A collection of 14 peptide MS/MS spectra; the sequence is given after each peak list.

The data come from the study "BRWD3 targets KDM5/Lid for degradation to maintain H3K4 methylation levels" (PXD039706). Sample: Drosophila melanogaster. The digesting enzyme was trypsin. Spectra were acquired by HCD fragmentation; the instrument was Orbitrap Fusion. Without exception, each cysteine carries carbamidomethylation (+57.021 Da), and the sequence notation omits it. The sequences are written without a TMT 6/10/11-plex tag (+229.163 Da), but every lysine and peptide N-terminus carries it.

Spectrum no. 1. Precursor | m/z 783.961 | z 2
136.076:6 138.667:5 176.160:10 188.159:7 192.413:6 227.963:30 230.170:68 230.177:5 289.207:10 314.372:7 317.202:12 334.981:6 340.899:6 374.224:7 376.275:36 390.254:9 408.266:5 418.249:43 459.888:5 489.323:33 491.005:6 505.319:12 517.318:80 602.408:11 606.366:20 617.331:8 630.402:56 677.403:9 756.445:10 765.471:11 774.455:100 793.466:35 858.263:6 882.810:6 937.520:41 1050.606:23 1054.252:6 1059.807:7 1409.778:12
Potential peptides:
  STVIYPATEK (0.99)
Peak labels: 774.455 (y5), 517.318 (b3), 230.170 (tag ion), 630.402 (b4), 418.249 (b2), 937.520 (y6), 376.275 (y1), 793.466 (b5), 489.323 (a3), 1050.606 (y7), 606.366 (y3), 505.319 (y2), 317.202 (b1), 602.408 (a4), 765.471 (a5), 289.207 (a1), 756.445 (y5-H2O), 390.254 (a2), 677.403 (y4), 136.076 (Imm-Y)

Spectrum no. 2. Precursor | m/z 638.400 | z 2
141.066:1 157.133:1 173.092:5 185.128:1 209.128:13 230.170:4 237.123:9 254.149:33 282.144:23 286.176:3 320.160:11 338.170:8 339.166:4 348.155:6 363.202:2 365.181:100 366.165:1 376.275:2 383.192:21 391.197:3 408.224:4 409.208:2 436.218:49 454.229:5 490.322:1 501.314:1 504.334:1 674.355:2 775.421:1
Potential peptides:
  LTDDILK (0.85)
  LTDDLLK (0.05)
Mass alone cannot separate the I and L versions.
Peak labels (first sequence): 230.170 (tag ion), 674.355 (b4), 376.275 (y1)

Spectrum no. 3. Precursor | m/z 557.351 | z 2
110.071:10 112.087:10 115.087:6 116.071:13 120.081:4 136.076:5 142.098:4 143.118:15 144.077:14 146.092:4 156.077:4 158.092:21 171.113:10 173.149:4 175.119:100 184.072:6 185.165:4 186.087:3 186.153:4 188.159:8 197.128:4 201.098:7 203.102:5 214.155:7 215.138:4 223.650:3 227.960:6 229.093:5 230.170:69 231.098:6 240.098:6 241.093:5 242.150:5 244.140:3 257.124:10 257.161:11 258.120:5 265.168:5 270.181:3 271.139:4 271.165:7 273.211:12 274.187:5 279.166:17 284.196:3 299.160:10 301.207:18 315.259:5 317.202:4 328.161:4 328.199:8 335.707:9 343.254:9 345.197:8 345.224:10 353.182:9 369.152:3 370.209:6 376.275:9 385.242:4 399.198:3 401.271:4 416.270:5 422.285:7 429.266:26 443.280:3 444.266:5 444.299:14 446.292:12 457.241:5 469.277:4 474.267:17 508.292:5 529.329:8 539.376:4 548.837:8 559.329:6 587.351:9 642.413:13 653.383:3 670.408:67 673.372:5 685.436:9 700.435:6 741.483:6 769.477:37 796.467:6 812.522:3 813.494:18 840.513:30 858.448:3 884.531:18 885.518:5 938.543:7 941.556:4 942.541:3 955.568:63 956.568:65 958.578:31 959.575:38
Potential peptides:
  AQQLVAVR (0.99)
Peak labels: 175.119 (y1), 230.170 (tag ion), 670.408 (b4), 769.477 (b5), 840.513 (b6), 429.266 (b2), 158.092 (y1-NH3), 301.207 (b1), 813.494 (y7), 642.413 (a4), 273.211 (a1), 257.161 (y2-NH3), 112.087 (Imm-R-NH3), 345.224 (y3), 685.436 (y6), 328.199 (y3-NH3), 548.837 (parent-NH3^2), 529.329 (a3), 796.467 (y7-NH3), 741.483 (a5), 370.209 (int QQL), 274.187 (y2), 469.277 (int QQLV), 401.271 (a2), 653.383 (b4-NH3), 270.181 (int VAV), 812.522 (a6), 284.196 (int LVA)

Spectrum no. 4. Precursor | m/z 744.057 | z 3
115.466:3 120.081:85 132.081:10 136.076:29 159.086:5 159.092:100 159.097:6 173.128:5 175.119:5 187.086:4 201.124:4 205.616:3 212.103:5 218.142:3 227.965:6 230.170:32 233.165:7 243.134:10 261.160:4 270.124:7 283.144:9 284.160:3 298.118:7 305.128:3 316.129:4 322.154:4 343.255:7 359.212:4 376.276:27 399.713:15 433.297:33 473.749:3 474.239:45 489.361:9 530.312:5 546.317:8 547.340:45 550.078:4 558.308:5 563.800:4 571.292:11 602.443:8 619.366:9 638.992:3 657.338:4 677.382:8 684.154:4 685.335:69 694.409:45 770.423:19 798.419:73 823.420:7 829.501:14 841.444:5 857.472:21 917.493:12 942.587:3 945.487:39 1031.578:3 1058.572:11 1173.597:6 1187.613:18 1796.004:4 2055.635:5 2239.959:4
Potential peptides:
  EDPNLFIEWYFNGK (0.99)
Peak labels: 159.092 (Imm-W), 120.081 (Imm-F), 798.419 (b5), 685.335 (b4), 694.409 (y4), 474.239 (b2), 547.340 (y3), 945.487 (b6), 433.297 (y2), 230.170 (tag ion), 136.076 (Imm-Y), 376.276 (y1), 857.472 (y5), 770.423 (a5), 1187.613 (b8), 917.493 (a6), 571.292 (b3), 1058.572 (b7), 243.134 (int IE), 677.382 (y4-NH3), 233.165 (int LF-CO), 298.118 (int EW-H2O), 530.312 (y3-NH3), 212.103 (int PN), 316.129 (int EW), 261.160 (int LF), 359.212 (b1), 657.338 (a4)

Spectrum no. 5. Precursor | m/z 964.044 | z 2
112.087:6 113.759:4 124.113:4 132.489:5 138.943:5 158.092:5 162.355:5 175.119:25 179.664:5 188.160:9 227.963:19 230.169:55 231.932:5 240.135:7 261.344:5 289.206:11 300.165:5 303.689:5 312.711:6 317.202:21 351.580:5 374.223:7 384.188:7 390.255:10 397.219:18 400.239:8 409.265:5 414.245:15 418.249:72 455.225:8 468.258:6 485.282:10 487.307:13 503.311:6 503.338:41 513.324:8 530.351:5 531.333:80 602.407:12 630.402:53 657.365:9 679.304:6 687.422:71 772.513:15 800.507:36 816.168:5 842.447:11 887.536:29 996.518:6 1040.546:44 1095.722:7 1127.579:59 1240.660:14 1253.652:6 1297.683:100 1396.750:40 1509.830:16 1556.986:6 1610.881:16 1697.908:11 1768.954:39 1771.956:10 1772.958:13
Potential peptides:
  STIVGISPTGGAATAPAAR (0.99)
Peak labels: 1297.683 (y15), 531.333 (b3), 418.249 (b2), 687.422 (b5), 1127.579 (y13), 230.169 (tag ion), 630.402 (b4), 1040.546 (y12), 503.338 (a3), 1396.750 (y16), 800.507 (b6), 887.536 (b7), 175.119 (y1), 317.202 (b1), 397.219 (y4-NH3), 1610.881 (b16), 1509.830 (y17), 414.245 (y4), 772.513 (a6), 1240.660 (y14), 602.407 (a4), 289.206 (a1), 842.447 (y10), 485.282 (y5), 390.255 (a2), 657.365 (y7), 400.239 (b2-H2O), 513.324 (b3-H2O), 455.225 (int PTGGAA), 384.188 (int PTGGA), 240.135 (int APA), 468.258 (y5-NH3), 112.087 (Imm-R-NH3), 300.165 (y3-NH3), 158.092 (y1-NH3)

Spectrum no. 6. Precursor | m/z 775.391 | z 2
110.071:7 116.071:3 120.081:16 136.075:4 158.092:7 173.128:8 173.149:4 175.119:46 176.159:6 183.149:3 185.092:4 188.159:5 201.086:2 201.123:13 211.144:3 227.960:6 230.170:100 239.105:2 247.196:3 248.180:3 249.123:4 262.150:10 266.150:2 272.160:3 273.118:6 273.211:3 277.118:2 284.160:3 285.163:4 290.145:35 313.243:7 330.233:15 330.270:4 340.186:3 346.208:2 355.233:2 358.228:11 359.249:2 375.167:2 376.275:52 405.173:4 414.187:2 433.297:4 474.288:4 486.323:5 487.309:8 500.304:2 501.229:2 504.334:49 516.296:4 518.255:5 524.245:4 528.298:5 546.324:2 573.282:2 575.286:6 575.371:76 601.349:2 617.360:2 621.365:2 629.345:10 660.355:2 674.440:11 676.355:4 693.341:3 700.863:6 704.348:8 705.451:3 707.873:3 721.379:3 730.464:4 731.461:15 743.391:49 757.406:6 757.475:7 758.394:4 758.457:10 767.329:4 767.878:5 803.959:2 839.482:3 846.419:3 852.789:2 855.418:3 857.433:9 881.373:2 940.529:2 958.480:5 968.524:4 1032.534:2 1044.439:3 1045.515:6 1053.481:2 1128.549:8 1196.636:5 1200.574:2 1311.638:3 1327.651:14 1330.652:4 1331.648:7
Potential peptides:
  QM[Oxidation]STPIELDDR (0.99)
Peak labels: 230.170 (tag ion), 743.391 (parent-CH4SO^2), 175.119 (y1), 290.145 (y2), 330.233 (a1), 358.228 (b1), 629.345 (b4-CH4SO), 857.433 (y7), 1128.549 (y10-CH4SO), 158.092 (y1-NH3), 1045.515 (y9), 273.118 (y2-NH3), 528.298 (b3-CH4SO), 958.480 (y8), 518.255 (y4), 1196.636 (b9-CH4SO), 405.173 (y3), 968.524 (b7-CH4SO), 839.482 (b6-CH4SO), 693.341 (b4), 501.229 (y4-NH3)

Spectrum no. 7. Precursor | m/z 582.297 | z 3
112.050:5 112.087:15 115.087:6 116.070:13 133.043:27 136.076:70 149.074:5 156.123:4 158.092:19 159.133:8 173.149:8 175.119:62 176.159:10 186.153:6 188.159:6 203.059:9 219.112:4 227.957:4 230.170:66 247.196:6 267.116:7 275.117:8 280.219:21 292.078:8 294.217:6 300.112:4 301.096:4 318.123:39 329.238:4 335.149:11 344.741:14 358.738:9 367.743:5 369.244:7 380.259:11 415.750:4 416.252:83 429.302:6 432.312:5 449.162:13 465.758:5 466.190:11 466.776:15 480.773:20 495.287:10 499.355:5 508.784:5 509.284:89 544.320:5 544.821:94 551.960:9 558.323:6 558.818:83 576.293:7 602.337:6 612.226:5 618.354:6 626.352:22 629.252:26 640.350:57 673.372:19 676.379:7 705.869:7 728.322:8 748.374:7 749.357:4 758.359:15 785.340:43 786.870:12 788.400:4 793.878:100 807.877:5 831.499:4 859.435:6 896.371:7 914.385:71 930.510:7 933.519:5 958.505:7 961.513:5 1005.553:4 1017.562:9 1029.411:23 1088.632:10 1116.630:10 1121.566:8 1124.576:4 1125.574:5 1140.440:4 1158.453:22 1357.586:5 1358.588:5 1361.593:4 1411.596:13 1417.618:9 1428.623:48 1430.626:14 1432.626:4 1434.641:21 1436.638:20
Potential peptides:
  KEDEGVYMCR (0.99)
Peak labels: 509.284 (b5^2), 416.252 (b3^2), 558.818 (b6^2), 914.385 (y7), 136.076 (Imm-Y), 230.170 (tag ion), 175.119 (y1), 640.350 (b7^2), 785.340 (y6), 318.123 (y2-NH3), 133.043 (Imm-C(cam)), 629.252 (y4), 1029.411 (y8), 1158.453 (y9), 480.773 (b4^2), 158.092 (y1-NH3), 112.087 (Imm-R-NH3), 449.162 (y3-NH3), 335.149 (y2), 466.190 (y3), 1116.630 (b6), 1088.632 (a6), 1017.562 (b5), 358.738 (b2^2), 728.322 (y5), 292.078 (int MC), 705.869 (b8^2), 576.293 (parent-H2O^3), 896.371 (y7-H2O), 294.217 (b1^2), 612.226 (y4-NH3), 831.499 (b3), 1140.440 (y9-H2O)

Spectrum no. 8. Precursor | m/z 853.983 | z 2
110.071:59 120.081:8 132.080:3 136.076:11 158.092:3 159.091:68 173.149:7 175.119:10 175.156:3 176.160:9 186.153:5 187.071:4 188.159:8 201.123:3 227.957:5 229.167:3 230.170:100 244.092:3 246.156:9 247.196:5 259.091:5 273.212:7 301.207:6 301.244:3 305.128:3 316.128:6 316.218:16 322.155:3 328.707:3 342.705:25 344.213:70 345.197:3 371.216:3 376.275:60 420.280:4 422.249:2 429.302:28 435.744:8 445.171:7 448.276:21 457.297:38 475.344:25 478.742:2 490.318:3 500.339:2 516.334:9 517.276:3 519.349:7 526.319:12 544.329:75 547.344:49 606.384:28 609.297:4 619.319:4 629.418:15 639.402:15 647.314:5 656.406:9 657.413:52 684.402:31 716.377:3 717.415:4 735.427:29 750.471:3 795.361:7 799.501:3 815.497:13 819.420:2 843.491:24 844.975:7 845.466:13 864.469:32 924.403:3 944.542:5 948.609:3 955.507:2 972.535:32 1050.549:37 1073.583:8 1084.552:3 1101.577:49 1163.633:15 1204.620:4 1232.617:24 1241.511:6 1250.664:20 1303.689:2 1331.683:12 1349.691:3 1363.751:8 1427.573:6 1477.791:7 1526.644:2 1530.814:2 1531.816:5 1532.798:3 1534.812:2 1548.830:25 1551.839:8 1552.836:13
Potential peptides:
  NLSLWEEMVK (0.99)
Peak labels: 230.170 (tag ion), 544.329 (b3), 344.213 (b1), 159.091 (Imm-W), 376.275 (y1), 657.413 (b4), 1101.577 (b7), 457.297 (b2), 1050.549 (y6), 864.469 (y5), 972.535 (b6), 735.427 (y4), 606.384 (y3), 429.302 (a2), 475.344 (y2), 1232.617 (b8), 843.491 (b5), 1250.664 (y8), 316.218 (a1), 639.402 (b4-H2O), 629.418 (a4), 1163.633 (y7), 815.497 (a5), 845.466 (parent-NH3^2), 1331.683 (b9), 526.319 (b3-H2O), 516.334 (a3), 1363.751 (y9), 1073.583 (a7), 844.975 (parent-H2O^2), 445.171 (int WEE), 316.128 (int WE), 259.091 (int EE), 944.542 (a6), 1204.620 (a8), 717.415 (y4-H2O), 201.123 (int LS), 1084.552 (b7-NH3), 955.507 (b6-NH3), 1303.689 (a9)

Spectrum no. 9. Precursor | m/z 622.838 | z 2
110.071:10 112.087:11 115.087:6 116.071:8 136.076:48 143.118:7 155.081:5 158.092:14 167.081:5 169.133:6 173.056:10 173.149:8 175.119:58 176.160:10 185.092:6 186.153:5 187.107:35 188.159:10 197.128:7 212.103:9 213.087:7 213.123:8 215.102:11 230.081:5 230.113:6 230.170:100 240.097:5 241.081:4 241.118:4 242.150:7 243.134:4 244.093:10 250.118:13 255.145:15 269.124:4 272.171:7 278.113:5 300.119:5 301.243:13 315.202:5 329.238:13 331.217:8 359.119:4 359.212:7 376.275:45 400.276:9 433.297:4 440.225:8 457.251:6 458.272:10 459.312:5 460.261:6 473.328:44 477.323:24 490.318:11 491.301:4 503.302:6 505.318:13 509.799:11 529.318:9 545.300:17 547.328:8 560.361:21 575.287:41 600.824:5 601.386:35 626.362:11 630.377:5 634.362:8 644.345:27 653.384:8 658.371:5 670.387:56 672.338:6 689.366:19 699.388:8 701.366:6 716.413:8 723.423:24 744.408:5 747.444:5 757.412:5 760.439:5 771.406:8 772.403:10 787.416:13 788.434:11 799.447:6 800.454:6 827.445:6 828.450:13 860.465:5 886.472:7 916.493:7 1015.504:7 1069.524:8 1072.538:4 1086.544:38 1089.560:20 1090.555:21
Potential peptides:
  TEDPVTTPR (0.99)
Peak labels: 230.170 (tag ion), 175.119 (y1), 670.387 (y6), 575.287 (b3), 644.345 (a4), 255.145 (y2-NH3), 158.092 (y1-NH3), 112.087 (Imm-R-NH3), 331.217 (b1), 771.406 (b5), 272.171 (y2), 460.261 (b2), 672.338 (b4)

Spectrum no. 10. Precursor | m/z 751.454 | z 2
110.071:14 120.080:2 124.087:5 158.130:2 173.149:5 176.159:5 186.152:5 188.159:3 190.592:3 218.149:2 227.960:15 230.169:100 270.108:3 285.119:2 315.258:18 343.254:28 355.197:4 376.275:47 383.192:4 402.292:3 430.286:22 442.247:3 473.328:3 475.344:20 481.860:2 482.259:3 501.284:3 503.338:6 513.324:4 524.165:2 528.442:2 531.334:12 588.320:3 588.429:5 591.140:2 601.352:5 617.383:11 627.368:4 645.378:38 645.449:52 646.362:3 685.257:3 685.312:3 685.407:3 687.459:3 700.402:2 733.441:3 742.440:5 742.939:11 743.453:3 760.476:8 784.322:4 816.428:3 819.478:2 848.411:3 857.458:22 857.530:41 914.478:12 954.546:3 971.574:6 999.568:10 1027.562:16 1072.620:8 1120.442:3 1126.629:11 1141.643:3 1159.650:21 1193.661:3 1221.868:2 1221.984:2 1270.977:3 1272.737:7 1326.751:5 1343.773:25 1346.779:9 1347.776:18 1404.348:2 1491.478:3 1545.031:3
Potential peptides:
  ISTNPDGLVK (0.99)
Peak labels: 230.169 (tag ion), 645.449 (y4), 376.275 (y1), 857.530 (y6), 645.378 (b4), 343.254 (b1), 857.458 (b6), 430.286 (b2), 1159.650 (y9), 475.344 (y2), 315.258 (a1), 1027.562 (b8), 531.334 (b3), 914.478 (b7), 1126.629 (b9), 742.939 (parent-NH3^2), 617.383 (a4), 999.568 (a8), 760.476 (y5), 1072.620 (y8), 971.574 (y7), 503.338 (a3), 588.429 (y3), 627.368 (b4-H2O), 513.324 (b3-H2O), 383.192 (int PDGL), 402.292 (a2), 270.108 (int PDG), 1141.643 (y9-H2O), 743.453 (y5-NH3), 954.546 (y7-NH3), 482.259 (int PDGLV)

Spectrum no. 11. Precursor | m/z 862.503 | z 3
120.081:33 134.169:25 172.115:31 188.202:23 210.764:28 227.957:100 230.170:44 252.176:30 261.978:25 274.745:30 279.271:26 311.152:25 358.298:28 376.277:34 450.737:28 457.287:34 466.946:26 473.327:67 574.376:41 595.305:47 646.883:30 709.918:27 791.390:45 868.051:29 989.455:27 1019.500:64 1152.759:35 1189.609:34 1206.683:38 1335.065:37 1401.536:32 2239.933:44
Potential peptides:
  GNGFADLDIGLLIELGAITPK (0.90)
Peak labels: 473.327 (y2), 1019.500 (b8), 791.390 (b6), 230.170 (tag ion), 574.376 (y3), 376.277 (y1), 1189.609 (b10), 120.081 (Imm-F)

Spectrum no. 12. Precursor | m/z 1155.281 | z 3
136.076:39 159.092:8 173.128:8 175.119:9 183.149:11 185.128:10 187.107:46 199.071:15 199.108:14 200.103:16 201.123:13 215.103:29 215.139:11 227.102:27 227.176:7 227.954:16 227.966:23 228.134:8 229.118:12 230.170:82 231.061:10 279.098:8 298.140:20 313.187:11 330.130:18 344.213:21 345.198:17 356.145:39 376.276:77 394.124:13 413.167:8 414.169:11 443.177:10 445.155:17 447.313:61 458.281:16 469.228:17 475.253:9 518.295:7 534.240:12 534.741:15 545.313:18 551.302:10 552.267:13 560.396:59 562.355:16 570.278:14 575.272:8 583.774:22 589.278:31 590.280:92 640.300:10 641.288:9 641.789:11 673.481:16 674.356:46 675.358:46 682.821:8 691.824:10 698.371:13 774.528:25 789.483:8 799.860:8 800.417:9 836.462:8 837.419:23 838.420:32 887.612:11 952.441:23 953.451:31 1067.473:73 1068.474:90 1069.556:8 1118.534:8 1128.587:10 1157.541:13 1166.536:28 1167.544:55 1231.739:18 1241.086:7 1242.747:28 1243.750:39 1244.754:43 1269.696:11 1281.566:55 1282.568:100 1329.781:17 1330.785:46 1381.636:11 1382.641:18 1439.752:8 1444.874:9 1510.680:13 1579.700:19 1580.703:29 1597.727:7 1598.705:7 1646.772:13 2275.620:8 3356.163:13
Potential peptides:
  DLSEYDDVDVESLLAQLSPEEITILAK (0.99)
Peak labels: 1068.474 (b7 isotope), 230.170 (tag ion), 376.276 (y1), 1067.473 (b7), 447.313 (y2), 560.396 (y3), 1281.566 (b9), 674.356 (b4), 1244.754 (y9 2nd isotope), 1243.750 (y9 isotope), 356.145 (int PEE), 136.076 (Imm-Y), 1242.747 (y9), 1166.536 (b8), 774.528 (y5), 952.441 (b6), 837.419 (b5), 330.130 (int DDV), 545.313 (b3), 1329.781 (y10), 469.228 (int PEEI), 345.198 (b1), 445.155 (int DDVD), 673.481 (y4), 458.281 (b2), 570.278 (int PEEIT), 394.124 (int YDD), 887.612 (y6), 313.187 (int LAQ), 443.177 (int SPEE)

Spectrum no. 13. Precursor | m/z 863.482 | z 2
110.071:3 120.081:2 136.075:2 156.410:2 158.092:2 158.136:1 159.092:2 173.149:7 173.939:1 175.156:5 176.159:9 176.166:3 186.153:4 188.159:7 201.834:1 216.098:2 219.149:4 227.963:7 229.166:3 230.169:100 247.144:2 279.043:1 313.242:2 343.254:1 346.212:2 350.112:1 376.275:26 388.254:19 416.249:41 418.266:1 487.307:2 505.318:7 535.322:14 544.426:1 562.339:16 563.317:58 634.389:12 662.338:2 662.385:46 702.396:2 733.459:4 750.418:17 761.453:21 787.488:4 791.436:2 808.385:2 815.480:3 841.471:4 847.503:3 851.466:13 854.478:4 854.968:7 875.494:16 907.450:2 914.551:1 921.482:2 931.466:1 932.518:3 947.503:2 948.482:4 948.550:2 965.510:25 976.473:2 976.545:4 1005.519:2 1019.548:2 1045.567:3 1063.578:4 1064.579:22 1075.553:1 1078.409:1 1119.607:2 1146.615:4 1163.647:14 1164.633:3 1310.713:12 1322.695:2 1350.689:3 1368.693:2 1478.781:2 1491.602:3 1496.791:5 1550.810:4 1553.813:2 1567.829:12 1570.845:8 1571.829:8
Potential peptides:
  WFVVNTSTGEK (0.99)
Peak labels: 230.169 (tag ion), 563.317 (b2), 662.385 (b3), 416.249 (b1), 376.275 (y1), 965.510 (y7), 1064.579 (y8), 761.453 (b4), 388.254 (a1), 750.418 (y5), 562.339 (y3), 875.494 (b5), 1163.647 (y9), 535.322 (a2), 851.466 (y6), 1310.713 (y10), 634.389 (a3), 854.968 (parent-NH3^2), 505.318 (y2), 219.149 (int FV-CO), 1063.578 (b7), 948.482 (y7-NH3), 976.545 (b6), 854.478 (parent-H2O^2), 733.459 (a4), 1146.615 (b8-H2O), 1164.633 (b8), 1045.567 (b7-H2O), 1350.689 (b10), 847.503 (a5), 947.503 (y7-H2O), 247.144 (int FV), 120.081 (Imm-F), 948.550 (a6), 346.212 (int FVV), 216.098 (int NT), 159.092 (Imm-W), 1322.695 (a10), 487.307 (y2-H2O)

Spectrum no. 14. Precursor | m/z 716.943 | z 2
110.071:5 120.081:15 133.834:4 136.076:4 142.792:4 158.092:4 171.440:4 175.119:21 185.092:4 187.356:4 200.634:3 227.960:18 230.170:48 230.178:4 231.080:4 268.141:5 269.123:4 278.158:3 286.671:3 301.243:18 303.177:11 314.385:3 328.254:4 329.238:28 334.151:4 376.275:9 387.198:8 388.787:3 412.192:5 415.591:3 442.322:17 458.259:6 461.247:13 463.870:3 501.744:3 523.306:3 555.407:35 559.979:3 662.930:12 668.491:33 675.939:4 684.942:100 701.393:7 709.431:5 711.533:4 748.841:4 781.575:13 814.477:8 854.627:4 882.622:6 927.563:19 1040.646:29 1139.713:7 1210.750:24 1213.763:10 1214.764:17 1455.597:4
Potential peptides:
  VLLLLTM[Oxidation]TQR (0.99)
Peak labels: 684.942 (parent-CH4SO^2), 230.170 (tag ion), 555.407 (b3), 668.491 (b4), 1040.646 (y9-CH4SO), 329.238 (b1), 175.119 (y1), 927.563 (y8-CH4SO), 301.243 (a1), 442.322 (b2), 781.575 (b5), 303.177 (y2), 814.477 (y7-CH4SO), 387.198 (y3-NH3), 701.393 (y6-CH4SO), 882.622 (b6), 158.092 (y1-NH3), 854.627 (a6)